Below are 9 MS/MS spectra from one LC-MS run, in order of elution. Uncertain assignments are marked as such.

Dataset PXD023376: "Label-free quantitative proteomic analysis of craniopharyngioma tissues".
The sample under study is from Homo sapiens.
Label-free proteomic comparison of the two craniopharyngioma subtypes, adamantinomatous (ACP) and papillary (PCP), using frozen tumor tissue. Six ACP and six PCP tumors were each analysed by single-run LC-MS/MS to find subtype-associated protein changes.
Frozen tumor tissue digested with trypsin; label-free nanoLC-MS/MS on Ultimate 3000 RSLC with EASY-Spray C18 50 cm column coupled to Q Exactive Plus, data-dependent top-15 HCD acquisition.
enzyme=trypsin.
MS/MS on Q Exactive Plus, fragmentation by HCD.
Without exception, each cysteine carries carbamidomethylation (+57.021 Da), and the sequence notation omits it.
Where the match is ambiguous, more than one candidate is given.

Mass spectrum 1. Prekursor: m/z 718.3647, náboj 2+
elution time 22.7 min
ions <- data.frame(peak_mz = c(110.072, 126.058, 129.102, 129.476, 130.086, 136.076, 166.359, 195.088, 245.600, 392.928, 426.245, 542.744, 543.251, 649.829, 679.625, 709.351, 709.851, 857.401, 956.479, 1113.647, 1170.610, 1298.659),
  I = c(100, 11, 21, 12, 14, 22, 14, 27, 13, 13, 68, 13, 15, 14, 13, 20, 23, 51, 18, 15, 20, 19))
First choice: HGATLVHCAAGVSR (0.90)
Mods: only the fixed ones; Precursor error: -0.1 ppm; Protein match: Dual specificity protein phosphatase 14 (DUSP14, O95147); Position in protein: 104-117
Peak assignments: immonium H = 110.072; b2 = 195.088; y13++ = 649.829; precursor-H2O++ = 709.351; precursor-NH3++ = 709.851; y8 = 857.401; y9 = 956.479; y11 = 1170.610; y13 = 1298.659

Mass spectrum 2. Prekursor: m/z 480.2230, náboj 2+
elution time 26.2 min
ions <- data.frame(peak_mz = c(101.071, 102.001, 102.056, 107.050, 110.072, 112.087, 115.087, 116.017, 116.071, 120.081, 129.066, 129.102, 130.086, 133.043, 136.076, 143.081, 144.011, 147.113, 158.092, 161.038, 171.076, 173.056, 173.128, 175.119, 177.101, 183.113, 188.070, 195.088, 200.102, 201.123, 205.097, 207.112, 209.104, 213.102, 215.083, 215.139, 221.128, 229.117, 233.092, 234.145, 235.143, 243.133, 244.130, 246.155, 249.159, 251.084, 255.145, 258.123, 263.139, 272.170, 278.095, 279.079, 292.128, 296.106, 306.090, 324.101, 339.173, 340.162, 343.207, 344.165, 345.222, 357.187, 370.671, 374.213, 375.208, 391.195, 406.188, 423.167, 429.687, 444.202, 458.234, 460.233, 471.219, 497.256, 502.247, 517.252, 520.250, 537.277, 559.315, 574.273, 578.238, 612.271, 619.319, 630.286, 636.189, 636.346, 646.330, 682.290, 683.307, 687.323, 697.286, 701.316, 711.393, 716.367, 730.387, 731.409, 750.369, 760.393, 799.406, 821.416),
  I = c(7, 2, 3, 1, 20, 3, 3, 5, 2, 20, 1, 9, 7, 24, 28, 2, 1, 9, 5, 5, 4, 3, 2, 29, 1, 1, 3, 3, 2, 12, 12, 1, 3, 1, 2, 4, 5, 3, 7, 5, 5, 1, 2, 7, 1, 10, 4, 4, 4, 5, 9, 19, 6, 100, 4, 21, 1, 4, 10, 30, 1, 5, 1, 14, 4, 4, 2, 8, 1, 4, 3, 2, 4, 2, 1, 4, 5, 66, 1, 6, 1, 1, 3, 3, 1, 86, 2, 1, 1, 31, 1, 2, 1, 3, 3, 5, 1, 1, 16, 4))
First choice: CYVYQAR (0.99)
Mods: only the fixed ones; Precursor error: -1.7 ppm; Protein match: Myoferlin (MYOF, Q9NZM1); Position in protein: 1143-1149
Peak assignments: immonium Q = 101.071; immonium R-NH3 = 112.087; a1 = 133.043; immonium Y = 136.076; y1-NH3 = 158.092; y1 = 175.119; internal-QA = 200.102; internal-YV-CO = 235.143; y2 = 246.155; internal-YV = 263.139; internal-YQ = 292.128; a2 = 296.106; b2-H2O = 306.090; b2 = 324.101; y3-NH3 = 357.187; y3 = 374.213; internal-VYQ = 391.195; b3 = 423.167; precursor-H2O++ = 471.219; y4-NH3 = 520.250; y4 = 537.277; y5-NH3 = 619.319; y5 = 636.346; y6 = 799.406

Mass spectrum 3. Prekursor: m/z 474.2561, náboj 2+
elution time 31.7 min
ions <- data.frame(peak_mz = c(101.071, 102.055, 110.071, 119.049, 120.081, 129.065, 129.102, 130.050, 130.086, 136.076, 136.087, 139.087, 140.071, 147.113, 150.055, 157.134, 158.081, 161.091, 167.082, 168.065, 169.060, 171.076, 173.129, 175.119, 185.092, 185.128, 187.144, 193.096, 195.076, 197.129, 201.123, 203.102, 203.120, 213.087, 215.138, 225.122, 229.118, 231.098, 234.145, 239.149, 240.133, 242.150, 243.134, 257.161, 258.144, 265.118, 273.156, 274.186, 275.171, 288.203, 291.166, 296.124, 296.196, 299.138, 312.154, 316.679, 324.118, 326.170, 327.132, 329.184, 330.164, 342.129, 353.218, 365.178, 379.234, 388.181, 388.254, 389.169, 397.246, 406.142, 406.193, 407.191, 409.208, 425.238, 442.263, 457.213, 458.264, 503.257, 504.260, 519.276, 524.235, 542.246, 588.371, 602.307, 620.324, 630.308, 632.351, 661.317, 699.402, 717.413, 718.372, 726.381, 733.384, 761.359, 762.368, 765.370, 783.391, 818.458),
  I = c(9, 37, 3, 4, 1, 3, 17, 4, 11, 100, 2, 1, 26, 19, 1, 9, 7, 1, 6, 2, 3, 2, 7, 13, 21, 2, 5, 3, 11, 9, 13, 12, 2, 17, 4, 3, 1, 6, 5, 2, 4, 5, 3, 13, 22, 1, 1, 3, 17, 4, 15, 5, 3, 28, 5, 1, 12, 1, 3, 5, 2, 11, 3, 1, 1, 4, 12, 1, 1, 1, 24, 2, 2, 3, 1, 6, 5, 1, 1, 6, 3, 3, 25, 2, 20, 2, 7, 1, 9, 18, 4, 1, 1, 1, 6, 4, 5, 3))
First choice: ETELSLQK (0.99)
Mods: none; Precursor error: +0.5 ppm; Protein match: Tripartite motif-containing protein 29 (TRIM29, Q14134); Position in protein: 268-275
Peak assignments: immonium Q = 101.071; a1 = 102.055; y1-H2O = 129.102; y1-NH3 = 130.086; y1 = 147.113; a2 = 203.102; b2-H2O = 213.087; b2 = 231.098; y2-H2O = 257.161; y2-NH3 = 258.144; y2 = 275.171; internal-ELS-H2O = 312.154; internal-SLQ = 329.184; internal-ELS = 330.164; b3-H2O = 342.129; y3 = 388.254; internal-LSLQ = 442.263; y4-NH3 = 458.264; b5-H2O = 542.246; y5 = 588.371; y6-H2O = 699.402; y6 = 717.413; b7-H2O = 783.391; y7 = 818.458

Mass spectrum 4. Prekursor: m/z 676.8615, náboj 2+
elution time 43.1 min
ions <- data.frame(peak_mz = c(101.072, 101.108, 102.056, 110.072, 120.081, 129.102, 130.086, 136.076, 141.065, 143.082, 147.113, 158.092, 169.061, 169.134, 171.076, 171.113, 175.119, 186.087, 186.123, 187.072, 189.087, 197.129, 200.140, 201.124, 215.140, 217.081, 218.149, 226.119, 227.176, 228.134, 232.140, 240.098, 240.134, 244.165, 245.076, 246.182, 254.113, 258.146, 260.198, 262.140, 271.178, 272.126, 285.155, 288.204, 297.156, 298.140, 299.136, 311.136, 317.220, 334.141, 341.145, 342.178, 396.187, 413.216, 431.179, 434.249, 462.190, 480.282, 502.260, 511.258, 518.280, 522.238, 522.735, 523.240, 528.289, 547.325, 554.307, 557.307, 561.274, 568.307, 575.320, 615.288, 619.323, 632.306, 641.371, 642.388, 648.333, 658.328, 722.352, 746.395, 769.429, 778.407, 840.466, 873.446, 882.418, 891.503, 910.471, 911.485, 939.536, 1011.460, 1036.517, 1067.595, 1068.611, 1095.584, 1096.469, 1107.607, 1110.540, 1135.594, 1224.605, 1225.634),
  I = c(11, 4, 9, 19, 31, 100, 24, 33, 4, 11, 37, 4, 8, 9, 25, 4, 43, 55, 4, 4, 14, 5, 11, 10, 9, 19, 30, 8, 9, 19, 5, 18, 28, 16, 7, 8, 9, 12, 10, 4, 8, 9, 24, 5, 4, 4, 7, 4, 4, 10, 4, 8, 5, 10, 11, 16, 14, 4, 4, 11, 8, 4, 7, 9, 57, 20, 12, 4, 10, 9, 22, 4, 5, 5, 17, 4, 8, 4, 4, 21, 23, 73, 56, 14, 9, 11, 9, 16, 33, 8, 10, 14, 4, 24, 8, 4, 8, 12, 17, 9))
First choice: KEGFIPSNYVAK (0.99)
Mods: none; Precursor error: -3.8 ppm; Protein match: Tyrosine-protein kinase Lyn (LYN, P07948); Position in protein: 109-120
Peak assignments: a1 = 101.108; immonium E = 102.056; immonium F = 120.081; y1-H2O = 129.102; y1-NH3 = 130.086; immonium Y = 136.076; y1 = 147.113; y2-H2O = 200.140; y2-NH3 = 201.124; y2 = 218.149; b2-H2O = 240.134; b2 = 258.146; b3-H2O = 297.156; b3-NH3 = 298.140; internal-PSN = 299.136; y3 = 317.220; internal-EGF = 334.141; y4 = 480.282; a5 = 547.325; b5-H2O = 557.307; b5 = 575.320; internal-PSNYVA = 632.306; y7 = 778.407; b8 = 873.446; y8 = 891.503; b9 = 1036.517; y10 = 1095.584; b10 = 1135.594; y11 = 1224.605

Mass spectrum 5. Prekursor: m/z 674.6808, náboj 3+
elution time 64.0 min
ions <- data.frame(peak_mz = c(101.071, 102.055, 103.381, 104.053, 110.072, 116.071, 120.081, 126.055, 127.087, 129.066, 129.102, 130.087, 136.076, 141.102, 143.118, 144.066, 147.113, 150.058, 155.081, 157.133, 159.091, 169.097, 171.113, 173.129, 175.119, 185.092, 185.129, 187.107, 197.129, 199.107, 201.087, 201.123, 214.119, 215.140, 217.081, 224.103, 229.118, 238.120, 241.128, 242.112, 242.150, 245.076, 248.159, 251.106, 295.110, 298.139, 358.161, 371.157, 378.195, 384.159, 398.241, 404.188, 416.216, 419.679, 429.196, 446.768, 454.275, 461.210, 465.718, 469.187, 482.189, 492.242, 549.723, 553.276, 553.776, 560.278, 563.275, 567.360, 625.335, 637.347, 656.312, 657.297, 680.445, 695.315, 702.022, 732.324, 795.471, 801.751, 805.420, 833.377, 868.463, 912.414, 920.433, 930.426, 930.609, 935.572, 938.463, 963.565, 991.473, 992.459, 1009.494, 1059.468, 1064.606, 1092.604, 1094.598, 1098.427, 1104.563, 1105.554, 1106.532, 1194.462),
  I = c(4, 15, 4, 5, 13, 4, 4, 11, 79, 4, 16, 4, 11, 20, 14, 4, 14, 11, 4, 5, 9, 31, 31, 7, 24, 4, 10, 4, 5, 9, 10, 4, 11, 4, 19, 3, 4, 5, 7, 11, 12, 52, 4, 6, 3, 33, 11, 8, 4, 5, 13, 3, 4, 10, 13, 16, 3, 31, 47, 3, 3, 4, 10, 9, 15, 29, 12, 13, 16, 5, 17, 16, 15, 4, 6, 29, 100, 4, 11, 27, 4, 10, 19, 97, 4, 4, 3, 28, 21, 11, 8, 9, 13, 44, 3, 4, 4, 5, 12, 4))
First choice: TRPVILDPAEPTGDVGGGDR (0.99)
Mods: none; Precursor error: +1.4 ppm; Protein match: 2'-5'-oligoadenylate synthase 2 (OAS2, P29728); Position in protein: 631-650
Peak assignments: immonium E = 102.055; internal-PA-CO = 141.102; internal-PA = 169.097; internal-PT-CO = 171.113; y1 = 175.119; internal-PV = 197.129; internal-PT = 199.107; internal-AE = 201.087; internal-LD-CO = 201.123; internal-VGG = 214.119; internal-LD = 229.118; b2-NH3 = 241.128; internal-PAE = 298.139; internal-PTGD = 371.157; b7++ = 398.241; y4 = 404.188; b8++ = 446.768; b4 = 454.275; y5 = 461.210; y10++ = 465.718; y6 = 560.278; b5 = 567.360; b12-NH3++ = 637.347; y7-H2O = 657.297; b6 = 680.445; y8 = 732.324; b7 = 795.471; y9 = 833.377; y10-H2O = 912.414; y10 = 930.426; a9 = 935.572; b9 = 963.565; y11 = 1059.468; a10 = 1064.606; b10 = 1092.604

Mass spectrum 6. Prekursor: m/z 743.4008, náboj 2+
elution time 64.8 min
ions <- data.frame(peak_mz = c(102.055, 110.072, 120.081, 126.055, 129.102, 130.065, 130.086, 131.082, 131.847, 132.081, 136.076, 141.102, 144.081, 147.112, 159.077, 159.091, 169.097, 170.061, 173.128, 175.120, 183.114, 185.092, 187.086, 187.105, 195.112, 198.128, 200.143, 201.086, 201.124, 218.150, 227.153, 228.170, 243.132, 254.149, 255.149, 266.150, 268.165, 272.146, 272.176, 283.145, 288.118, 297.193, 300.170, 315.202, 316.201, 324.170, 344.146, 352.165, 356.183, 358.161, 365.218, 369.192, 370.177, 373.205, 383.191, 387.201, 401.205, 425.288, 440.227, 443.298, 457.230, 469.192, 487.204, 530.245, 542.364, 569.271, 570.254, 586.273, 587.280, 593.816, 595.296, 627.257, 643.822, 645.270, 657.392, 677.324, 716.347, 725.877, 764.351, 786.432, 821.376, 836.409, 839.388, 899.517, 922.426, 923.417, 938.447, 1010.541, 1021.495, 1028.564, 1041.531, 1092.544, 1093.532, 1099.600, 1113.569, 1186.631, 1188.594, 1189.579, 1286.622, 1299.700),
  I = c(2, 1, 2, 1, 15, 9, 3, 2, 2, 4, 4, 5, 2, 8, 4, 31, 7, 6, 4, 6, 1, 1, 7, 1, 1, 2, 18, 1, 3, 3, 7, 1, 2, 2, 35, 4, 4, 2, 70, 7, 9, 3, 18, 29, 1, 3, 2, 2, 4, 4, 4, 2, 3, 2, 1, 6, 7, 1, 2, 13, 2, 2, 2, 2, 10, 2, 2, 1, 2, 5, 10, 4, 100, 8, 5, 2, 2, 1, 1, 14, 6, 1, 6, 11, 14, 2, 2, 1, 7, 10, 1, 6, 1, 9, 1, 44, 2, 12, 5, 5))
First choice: WLSAEIEDVKPAK (0.99)
Mods: none; Precursor error: -0.3 ppm; Protein match: NADH dehydrogenase [ubiquinone] 1 alpha subcomplex subunit 9, mitochondrial (NDUFA9, Q16795); Position in protein: 361-373
Peak assignments: immonium E = 102.055; y1-H2O = 129.102; y1-NH3 = 130.086; internal-SA-CO = 131.082; internal-PA-CO = 141.102; y1 = 147.112; internal-SA = 159.077; immonium W = 159.091; internal-PA = 169.097; internal-AE = 201.086; y2-NH3 = 201.124; y2 = 218.150; internal-VK = 228.170; internal-EI = 243.132; a2 = 272.176; internal-SAE = 288.118; y3-H2O = 297.193; b2 = 300.170; y3 = 315.202; internal-EDV = 344.146; internal-IED = 358.161; b3-H2O = 369.192; b3 = 387.201; internal-LSAE = 401.205; y4-H2O = 425.288; b4-H2O = 440.227; y4 = 443.298; internal-IEDV = 457.230; internal-EIED = 487.204; y5 = 542.364; b5-H2O = 569.271; b5 = 587.280; y11++ = 593.816; y6 = 657.392; y7 = 786.432; y8 = 899.517; y9-H2O = 1010.541; y9 = 1028.564; y10 = 1099.600; y11 = 1186.631; y12 = 1299.700

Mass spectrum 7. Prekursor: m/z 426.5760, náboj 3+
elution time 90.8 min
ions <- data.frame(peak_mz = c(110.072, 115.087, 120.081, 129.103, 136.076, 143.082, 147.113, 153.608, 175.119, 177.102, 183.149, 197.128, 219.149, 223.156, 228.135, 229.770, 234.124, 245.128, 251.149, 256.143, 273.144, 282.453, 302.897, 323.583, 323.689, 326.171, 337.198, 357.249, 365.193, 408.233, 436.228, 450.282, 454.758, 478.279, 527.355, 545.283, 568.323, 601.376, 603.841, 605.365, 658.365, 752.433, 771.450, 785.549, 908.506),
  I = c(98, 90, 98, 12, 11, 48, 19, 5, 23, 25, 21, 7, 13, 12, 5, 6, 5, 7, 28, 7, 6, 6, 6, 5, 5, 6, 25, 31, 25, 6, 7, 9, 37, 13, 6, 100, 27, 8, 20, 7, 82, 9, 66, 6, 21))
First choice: AAGGLHLLPWSR (0.99)
Mods: none; Precursor error: +1.7 ppm; Protein match: Uncharacterized protein KIAA2013 (KIAA2013, Q8IYS2); Position in protein: 43-54
Peak assignments: immonium H = 110.072; a2 = 115.087; b2 = 143.082; y1 = 175.119; internal-LH-CO = 223.156; internal-GGL = 228.135; y2-NH3 = 245.128; internal-LH = 251.149; y4++ = 273.144; internal-GGLH = 365.193; y7++ = 454.758; y4 = 545.283; y10++ = 568.323; y11++ = 603.841; y5 = 658.365; y6 = 771.450; y7 = 908.506

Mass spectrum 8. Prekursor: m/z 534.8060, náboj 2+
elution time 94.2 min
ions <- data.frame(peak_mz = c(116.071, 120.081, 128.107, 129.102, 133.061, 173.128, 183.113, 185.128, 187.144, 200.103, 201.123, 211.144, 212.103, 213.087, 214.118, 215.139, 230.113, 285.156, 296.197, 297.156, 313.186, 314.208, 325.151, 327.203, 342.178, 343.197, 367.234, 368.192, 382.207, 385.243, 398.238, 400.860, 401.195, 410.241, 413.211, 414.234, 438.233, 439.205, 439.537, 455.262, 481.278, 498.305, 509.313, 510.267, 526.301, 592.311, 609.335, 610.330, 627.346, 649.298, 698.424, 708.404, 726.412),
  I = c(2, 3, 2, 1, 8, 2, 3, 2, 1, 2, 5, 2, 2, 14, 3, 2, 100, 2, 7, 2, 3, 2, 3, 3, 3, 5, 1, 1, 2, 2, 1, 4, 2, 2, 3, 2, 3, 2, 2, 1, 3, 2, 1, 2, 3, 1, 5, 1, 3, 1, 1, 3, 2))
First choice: TQVIEHITK (0.55); alternatively TQIVEHITK (0.30)
Peak assignments (top candidate): y1-H2O = 129.102; internal-IT-CO = 187.144; b2-H2O = 212.103; b2-NH3 = 213.087; internal-IT = 215.139; b2 = 230.113; y4-NH3 = 481.278; y4 = 498.305; precursor-NH3++ = 526.301; y5-H2O = 609.335; y5-NH3 = 610.330; y5 = 627.346

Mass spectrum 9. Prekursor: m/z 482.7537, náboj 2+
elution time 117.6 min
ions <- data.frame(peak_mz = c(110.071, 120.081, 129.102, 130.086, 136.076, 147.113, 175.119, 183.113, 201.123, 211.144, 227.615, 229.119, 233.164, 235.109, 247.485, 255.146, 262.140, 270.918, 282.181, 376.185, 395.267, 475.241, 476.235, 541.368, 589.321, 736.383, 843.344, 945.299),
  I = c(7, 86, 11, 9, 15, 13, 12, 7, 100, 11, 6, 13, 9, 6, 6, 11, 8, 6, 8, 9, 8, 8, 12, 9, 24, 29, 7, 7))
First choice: DLFLDVDK (0.99)
Mods: none; Precursor error: +1.6 ppm
Peak assignments: immonium F = 120.081; y1-H2O = 129.102; y1-NH3 = 130.086; y1 = 147.113; a2 = 201.123; b2 = 229.119; y2 = 262.140; b3 = 376.185; y4 = 476.235; y5 = 589.321; y6 = 736.383